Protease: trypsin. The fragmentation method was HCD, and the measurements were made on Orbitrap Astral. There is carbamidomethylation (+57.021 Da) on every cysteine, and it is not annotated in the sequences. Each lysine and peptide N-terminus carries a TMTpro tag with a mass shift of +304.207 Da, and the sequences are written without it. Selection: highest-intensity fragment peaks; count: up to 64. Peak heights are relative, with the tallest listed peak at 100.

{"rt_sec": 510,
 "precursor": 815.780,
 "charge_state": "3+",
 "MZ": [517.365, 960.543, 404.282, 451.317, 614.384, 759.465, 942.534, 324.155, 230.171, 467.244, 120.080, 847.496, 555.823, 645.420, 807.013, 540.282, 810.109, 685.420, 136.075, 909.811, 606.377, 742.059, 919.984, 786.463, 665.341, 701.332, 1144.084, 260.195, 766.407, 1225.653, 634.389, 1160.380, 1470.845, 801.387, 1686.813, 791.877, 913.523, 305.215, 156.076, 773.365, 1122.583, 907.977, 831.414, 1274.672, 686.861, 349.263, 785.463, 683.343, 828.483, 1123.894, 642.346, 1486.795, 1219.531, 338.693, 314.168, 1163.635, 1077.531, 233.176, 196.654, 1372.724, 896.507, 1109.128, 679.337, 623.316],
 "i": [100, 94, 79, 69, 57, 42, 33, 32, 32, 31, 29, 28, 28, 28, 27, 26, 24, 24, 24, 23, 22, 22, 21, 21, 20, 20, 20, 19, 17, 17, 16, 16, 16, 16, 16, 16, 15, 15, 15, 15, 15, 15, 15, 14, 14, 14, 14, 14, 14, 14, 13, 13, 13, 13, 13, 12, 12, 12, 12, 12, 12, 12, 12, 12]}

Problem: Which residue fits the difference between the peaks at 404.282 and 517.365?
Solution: The distance between the peaks is 113.083, which fits the residue mass of leucine or isoleucine (L/I), 113.084.

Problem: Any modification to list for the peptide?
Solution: None to report.

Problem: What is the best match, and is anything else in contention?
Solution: VLGANSNPPEFTQTAYK
How sure: 99%

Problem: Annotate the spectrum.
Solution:
120.080	imm. F
136.075	imm. Y
305.215	cleaved tag
324.155	int. PPE
404.282	b1
451.317	y1
517.365	b2
614.384	y2
645.420	b4
685.420	y3
759.465	b5
786.463	y4
810.109	precursor-NH3 3+
828.483	b6-H2O
896.507	y5-H2O
942.534	b7-H2O
960.543	b7
1274.672	y8-NH3

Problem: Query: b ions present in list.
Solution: b1, b2, b4, b5 and b7.

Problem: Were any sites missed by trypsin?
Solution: Zero missed sites.